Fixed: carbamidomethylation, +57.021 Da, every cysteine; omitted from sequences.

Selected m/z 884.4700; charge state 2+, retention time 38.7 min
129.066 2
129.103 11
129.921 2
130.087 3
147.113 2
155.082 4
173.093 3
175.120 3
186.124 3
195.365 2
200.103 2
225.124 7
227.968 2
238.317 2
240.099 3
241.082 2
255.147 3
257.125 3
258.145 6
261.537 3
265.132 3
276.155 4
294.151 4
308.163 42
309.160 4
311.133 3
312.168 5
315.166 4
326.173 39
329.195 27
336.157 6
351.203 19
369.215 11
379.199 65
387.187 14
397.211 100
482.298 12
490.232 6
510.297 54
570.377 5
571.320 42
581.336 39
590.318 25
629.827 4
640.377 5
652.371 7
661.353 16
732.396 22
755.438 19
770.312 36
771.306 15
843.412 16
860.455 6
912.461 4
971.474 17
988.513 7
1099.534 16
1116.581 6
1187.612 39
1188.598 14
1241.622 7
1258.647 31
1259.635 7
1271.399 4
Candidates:
1. (-17.03)-QLTALAAQQQAAGKEEK	very strong, 99%
PTMs: cyclisation to pyroglutamate on the N-terminus; Calculated mass: 1766.9163 Da; Precursor mass error: +5.2 ppm; Explained intensity: 68%; Bond coverage: 13 of 16; Protein: Synapse-associated protein 1 (SYAP1, Q96A49); Species: Homo sapiens; Residues the ladder does not order: Q1-L2, G13-E15
Matched peaks: 129.07 = internal AG, 129.10 = y_1-H2O, 130.09 = y_1-NH3, 147.11 = y_1, 155.08 = internal TA-H2O, 173.09 = internal TA, 186.12 = internal GK, 200.10 = internal AQ, 225.12 = b_2, 257.13 = internal QQ, 258.15 = y_2-H2O, 276.16 = y_2, 308.16 = b_3-H2O, 315.17 = internal GKE, 326.17 = b_3, 369.22 = a_4, 379.20 = b_4-H2O, 387.19 = y_3-H2O, 397.21 = b_4, 482.30 = a_5, 510.30 = b_5, 581.34 = b_6, 590.32 = y_5, 629.83 = y_12++, 652.37 = b_7, 661.35 = y_6, 732.40 = y_7, 860.46 = y_8, 988.51 = y_9, 1099.53 = y_10-NH3, 1116.58 = y_10, 1187.61 = y_11, 1241.62 = y_12-NH3, 1258.65 = y_12

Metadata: Derived from Homo sapiens. Ion dissociation was performed by HCD.